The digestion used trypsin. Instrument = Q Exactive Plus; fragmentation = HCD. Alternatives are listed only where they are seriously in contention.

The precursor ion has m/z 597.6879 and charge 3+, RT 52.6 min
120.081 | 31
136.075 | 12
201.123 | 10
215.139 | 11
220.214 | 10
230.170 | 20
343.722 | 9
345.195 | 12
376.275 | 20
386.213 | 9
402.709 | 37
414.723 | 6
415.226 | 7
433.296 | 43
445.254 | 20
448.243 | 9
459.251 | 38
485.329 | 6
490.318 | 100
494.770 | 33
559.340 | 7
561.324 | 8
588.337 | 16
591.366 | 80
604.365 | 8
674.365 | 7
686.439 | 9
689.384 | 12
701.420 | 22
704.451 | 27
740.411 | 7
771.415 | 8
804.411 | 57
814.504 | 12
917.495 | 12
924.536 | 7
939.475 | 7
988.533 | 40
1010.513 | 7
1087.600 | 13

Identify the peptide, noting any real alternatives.
1) (tmt)-AM(ox)LQDIAVLTGGK(tmt), 0.99

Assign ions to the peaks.
y1 (376.275) | y2 (433.296) | y3 (490.318) | y4 (591.366) | y5 (704.451) | b2 (448.243) | b3 (561.324) | b4 (689.384) | b5 (804.411) | b6 (917.495) | b7 (988.533) | b8 (1087.600) | y5-H2O (686.439) | y5-H2O 2+ (343.722) | b5-CH4SO (740.411) | b7-CH4SO (924.536) | internal-LT (215.139) | cleaved tag (230.170)

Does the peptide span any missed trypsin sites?
No.

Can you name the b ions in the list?
b2, b3, b4, b5, b6, b7 and b8.